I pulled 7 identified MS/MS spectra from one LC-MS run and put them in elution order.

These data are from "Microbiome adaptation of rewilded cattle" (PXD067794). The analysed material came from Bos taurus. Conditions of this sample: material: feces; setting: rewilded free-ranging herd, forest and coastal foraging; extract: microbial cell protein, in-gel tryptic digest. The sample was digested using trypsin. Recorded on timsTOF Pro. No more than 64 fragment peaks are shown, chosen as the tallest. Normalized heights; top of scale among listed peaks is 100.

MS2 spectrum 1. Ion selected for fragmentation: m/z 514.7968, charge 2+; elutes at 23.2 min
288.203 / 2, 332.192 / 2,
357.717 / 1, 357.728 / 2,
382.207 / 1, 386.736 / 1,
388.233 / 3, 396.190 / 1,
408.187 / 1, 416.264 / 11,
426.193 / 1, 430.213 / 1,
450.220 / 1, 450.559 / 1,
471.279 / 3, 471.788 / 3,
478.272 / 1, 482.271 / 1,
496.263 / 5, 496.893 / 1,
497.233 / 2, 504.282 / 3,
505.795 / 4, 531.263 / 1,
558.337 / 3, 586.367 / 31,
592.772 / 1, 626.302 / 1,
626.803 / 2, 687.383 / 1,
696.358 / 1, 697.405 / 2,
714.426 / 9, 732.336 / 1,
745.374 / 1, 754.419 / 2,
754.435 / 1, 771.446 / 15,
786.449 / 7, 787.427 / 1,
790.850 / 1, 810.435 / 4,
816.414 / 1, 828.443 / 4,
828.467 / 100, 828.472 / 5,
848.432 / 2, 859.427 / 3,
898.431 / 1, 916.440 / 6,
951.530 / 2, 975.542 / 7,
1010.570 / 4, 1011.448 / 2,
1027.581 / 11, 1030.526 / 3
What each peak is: 288.203 is y2 +IR, 416.264 is y3 +Q, 586.367 is y5 +AV, 714.426 is y6 +Q, 357.717 is y6^2, 771.446 is y7 +G, 828.467 is y8 +G, 471.279 is y9^2 +L, 697.405 is y6-NH3, 754.419 is y7-NH3, 426.193 is b5-NH3, 497.233 is b6-NH3, 505.795 is prec-H2O^2
Top hit: SLGGQAVQIR (very strong)
Modifications: none
Protein's organism: Bos taurus

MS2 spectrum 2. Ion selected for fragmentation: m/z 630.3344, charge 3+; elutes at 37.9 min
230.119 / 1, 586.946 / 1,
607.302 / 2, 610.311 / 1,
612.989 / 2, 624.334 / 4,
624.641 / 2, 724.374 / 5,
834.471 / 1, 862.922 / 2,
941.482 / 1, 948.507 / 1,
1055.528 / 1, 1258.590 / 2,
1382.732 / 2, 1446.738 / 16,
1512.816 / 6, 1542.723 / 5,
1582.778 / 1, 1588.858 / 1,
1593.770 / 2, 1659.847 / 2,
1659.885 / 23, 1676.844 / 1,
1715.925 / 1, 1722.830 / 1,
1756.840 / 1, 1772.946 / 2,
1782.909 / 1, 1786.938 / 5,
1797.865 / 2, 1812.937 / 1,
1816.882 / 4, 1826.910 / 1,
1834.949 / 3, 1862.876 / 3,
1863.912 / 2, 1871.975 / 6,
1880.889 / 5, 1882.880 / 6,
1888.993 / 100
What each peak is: 834.471 is y7, 948.507 is y8 +N, 1512.816 is y13, 1659.885 is y14 +F, 941.482 is b8, 1055.528 is b9 +N, 624.334 is prec-H2O^3, 1888.993 is prec
Top hit: TQFGEKIHNFGLIQEK (strong)
Modifications: none
Protein's organism: Bos taurus

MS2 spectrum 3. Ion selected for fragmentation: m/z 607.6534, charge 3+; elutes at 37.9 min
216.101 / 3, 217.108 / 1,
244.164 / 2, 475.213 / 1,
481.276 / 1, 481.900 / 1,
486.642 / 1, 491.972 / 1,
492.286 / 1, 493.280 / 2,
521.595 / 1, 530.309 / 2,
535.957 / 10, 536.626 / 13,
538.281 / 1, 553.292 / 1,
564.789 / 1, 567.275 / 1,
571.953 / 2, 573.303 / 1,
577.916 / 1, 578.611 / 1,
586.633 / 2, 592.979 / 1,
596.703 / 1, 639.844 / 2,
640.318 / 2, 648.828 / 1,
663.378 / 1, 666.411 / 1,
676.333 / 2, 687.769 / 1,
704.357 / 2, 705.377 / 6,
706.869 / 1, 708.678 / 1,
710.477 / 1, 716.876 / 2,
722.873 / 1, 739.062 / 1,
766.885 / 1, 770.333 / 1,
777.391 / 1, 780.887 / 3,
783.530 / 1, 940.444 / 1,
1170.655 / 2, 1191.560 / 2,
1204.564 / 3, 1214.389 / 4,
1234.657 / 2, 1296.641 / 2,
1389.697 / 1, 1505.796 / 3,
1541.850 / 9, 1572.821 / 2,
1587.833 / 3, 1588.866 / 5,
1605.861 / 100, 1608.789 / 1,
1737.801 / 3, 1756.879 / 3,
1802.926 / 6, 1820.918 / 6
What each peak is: 244.164 is y2 +PK, 492.286 is y4 +FT, 940.444 is y8, 1296.641 is y11 +KVE, 648.828 is y11^2, 705.377 is y12^2 +L, 1605.861 is y14 +PV, 535.957 is y14^3, 216.101 is b2 +SQ, 704.357 is y6-CH4SO, 640.318 is y11-NH3^2, 1541.850 is y14-CH4SO, 1587.833 is y14-H2O, 780.887 is b14-NH3^2
Top hit: SQPVLKVEATM(+15.99)EFTPK (strong)
Modifications: oxidation on M11
Protein's organism: Bos taurus

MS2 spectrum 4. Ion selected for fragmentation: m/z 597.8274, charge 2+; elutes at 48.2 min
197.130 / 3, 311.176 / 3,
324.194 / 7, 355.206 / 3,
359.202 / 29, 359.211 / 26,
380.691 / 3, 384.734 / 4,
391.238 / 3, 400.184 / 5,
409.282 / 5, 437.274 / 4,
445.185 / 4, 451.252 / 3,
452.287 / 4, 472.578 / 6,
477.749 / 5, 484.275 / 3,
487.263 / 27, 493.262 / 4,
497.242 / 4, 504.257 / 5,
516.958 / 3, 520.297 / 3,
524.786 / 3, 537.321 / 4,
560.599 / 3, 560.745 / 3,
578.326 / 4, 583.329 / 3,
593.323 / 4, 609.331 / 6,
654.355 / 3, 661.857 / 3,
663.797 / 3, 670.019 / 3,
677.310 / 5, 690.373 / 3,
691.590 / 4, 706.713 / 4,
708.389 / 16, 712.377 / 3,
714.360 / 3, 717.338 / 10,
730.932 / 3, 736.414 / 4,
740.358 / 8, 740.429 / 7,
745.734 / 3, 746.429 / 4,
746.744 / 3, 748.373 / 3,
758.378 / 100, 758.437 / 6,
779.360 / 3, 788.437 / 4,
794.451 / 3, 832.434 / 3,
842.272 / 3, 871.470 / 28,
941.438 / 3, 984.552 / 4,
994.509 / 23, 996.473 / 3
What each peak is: 758.378 is y7, 871.470 is y8 +L, 984.552 is y9 +L, 324.194 is b3 +(+42.01)-APL, 437.274 is b4 +L, 409.282 is a4, 400.184 is PSNT internal
Top hit: (+42.01)-APLLPSPSNTR (strong)
Modifications: acetylation on the N-terminus
Protein's organism: Bos taurus

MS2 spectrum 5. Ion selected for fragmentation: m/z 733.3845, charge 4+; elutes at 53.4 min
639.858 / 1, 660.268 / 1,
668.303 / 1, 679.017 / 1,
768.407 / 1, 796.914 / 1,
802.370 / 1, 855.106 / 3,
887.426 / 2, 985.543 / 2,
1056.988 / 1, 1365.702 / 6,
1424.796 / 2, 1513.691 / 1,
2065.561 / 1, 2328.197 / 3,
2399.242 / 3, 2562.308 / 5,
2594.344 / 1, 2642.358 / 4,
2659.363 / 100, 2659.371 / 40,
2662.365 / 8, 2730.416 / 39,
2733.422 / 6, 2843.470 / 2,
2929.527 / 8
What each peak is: 768.407 is y6, 2328.197 is y20, 2399.242 is y21 +A, 2562.308 is y22 +Y, 2659.363 is y23 +P, 2730.416 is y24 +A, 1365.702 is y24^2, 2843.470 is y25 +L
Top hit: SLAPYAQDVQGKLNHQLEGLAFQM(+15.99)KK (strong)
Modifications: oxidation on M24
Protein's organism: Bos taurus

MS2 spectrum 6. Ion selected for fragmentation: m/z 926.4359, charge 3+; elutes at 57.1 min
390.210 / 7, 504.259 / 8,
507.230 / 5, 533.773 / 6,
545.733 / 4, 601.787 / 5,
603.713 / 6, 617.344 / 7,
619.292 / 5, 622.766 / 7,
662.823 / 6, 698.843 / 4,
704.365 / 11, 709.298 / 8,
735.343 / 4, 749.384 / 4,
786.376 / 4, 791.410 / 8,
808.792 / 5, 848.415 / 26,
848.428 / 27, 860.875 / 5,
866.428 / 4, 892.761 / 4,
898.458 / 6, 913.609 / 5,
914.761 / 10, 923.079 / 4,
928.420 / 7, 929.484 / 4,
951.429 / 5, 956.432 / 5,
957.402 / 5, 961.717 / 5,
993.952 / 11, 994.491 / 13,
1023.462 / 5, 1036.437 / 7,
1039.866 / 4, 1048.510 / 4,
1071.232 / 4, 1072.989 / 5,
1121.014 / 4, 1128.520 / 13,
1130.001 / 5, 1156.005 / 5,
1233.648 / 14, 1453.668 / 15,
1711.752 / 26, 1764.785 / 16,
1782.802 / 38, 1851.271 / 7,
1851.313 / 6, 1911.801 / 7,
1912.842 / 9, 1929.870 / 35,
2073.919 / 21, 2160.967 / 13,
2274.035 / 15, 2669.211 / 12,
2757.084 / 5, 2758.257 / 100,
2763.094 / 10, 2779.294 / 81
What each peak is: 390.210 is y3 +SQR, 504.259 is y4 +N, 617.344 is y5 +L, 704.365 is y6 +S, 791.410 is y7 +S, 848.428 is y8 +G, 533.773 is y10^2 +AF, 619.292 is b5, 662.823 is b11^2, 1453.668 is b12 +E, 1711.752 is b14 +EE, 1782.802 is b15 +A, 1929.870 is b16 +F, 993.952 is b17^2 +G, 2073.919 is b18 +S, 2160.967 is b19 +S, 2274.035 is b20 +L, 1048.510 is y10-H2O, 1764.785 is b15-H2O, 1912.842 is b16-NH3, 956.432 is b16-H2O^2, 1128.520 is b20-H2O^2
Top hit: YRNNANDYLSIEEEAFGSSLNSQR (strong)
Modifications: none
Protein's organism: Bos taurus

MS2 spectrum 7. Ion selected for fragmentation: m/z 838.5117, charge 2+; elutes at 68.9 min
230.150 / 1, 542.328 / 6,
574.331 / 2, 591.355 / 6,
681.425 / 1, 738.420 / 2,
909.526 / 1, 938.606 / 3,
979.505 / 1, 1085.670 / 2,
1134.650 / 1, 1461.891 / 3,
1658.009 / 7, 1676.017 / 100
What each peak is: 542.328 is y5, 938.606 is y9, 1085.670 is y10 +F, 1461.891 is y13 +TKF, 591.355 is b5, 738.420 is b6 +F, 574.331 is b5-NH3, 1676.017 is prec
Top hit: LTTKFFGILIPQVAK (strong)
Modifications: none
Protein's organism: Bos taurus